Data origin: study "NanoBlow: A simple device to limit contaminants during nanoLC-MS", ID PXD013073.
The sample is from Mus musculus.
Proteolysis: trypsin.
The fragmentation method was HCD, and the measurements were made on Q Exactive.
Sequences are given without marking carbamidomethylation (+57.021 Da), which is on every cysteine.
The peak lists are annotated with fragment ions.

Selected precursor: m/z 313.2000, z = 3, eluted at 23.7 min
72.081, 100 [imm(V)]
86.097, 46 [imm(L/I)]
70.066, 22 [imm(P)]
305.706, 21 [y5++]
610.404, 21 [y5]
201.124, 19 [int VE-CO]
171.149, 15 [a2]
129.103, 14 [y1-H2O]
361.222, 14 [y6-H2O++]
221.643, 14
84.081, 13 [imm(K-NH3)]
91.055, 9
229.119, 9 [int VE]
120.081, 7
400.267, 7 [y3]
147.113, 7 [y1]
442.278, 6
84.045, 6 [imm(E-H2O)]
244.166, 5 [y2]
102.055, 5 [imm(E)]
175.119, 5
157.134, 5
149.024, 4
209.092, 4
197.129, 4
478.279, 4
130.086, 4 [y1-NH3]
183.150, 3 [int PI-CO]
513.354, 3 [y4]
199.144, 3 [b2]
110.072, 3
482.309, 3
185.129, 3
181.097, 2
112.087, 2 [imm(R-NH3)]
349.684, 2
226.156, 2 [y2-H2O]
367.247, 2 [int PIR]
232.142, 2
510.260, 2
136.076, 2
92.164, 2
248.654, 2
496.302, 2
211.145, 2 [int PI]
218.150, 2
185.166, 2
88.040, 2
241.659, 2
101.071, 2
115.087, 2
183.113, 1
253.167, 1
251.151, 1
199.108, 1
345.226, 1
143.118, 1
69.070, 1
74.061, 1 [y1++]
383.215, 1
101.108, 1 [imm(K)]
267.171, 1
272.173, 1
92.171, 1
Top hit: VVEPIRPK
Confidence: 99%
Modifications: none | Calculated mass: 936.5757 Da | Mass error: +2.7 ppm | Share of listed intensity explained: 76% | Backbone bonds with an ion: 6 of 7 | Species: Mus musculus | Observed mass: 936.578 Da | Residues whose order the peaks leave open: none